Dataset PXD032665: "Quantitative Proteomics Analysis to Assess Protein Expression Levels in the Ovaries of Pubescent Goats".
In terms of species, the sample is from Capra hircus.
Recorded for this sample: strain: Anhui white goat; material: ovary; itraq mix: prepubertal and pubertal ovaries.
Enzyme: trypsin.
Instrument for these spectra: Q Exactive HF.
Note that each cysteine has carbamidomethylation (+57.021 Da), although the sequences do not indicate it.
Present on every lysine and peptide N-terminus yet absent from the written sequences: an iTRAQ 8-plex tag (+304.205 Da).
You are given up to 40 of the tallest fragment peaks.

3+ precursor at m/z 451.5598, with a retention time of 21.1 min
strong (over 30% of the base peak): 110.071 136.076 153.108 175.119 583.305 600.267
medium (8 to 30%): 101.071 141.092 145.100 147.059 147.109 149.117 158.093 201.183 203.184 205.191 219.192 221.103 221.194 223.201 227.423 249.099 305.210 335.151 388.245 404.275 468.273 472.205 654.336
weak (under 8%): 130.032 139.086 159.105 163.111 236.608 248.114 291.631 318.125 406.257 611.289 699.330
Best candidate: YDAVQHCR (0.99)
PTMs: only the fixed ones | Formula: C50[13C]7H89N18[15N]O17S | Monoisotopic mass: 1351.6610 Da | Precursor mass error: -2.5 ppm | Bond coverage: 7 of 7 | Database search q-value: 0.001 | Protein match: choline-phosphate cytidylyltransferase (PCYT1A, A0A452F7J3) | Location: 133-140 | Taxon: Capra hircus | Neutral mass: 1351.658 Da
Fragment ions: 101.071 is immonium Q, 110.071 is immonium H, 136.076 is immonium Y, 158.093 is y_1-NH3, 175.119 is y_1, 236.608 is y_3++, 305.210 is whole tag, 318.125 is y_2-NH3, 335.151 is y_2, 468.273 is b_1, 472.205 is y_3, 583.305 is b_2, 600.267 is y_4, 654.336 is b_3, 699.330 is y_5